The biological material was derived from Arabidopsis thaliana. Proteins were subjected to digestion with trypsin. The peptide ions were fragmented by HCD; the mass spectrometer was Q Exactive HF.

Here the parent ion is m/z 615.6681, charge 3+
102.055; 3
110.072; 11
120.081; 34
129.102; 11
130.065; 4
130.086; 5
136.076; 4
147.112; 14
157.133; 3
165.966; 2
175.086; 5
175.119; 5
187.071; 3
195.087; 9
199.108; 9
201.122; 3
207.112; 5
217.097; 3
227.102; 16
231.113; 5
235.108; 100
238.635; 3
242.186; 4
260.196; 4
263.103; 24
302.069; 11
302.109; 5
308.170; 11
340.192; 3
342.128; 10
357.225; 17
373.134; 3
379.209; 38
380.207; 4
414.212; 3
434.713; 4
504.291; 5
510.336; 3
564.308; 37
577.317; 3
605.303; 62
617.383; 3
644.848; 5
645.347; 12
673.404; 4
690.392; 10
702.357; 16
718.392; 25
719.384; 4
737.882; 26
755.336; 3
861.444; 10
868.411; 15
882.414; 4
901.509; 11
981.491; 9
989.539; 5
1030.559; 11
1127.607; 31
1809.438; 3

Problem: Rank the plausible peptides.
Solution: HGLAPEIPEDLYHLIK, 0.99

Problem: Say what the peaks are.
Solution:
mz,ion
102.055,imm E
110.072,imm H
129.102,y1-H2O
130.086,y1-NH3
136.076,imm Y
147.112,y1
195.087,b2
238.635,b5++
242.186,y2-H2O
260.196,y2
308.170,b3
342.128,internal-PED
379.209,b4
414.212,internal-LYH
510.336,y4
564.308,y9++
605.303,b6
673.404,y5
690.392,a7
718.392,b7
755.336,internal-PEDLYH
901.509,y7
1030.559,y8
1127.607,y9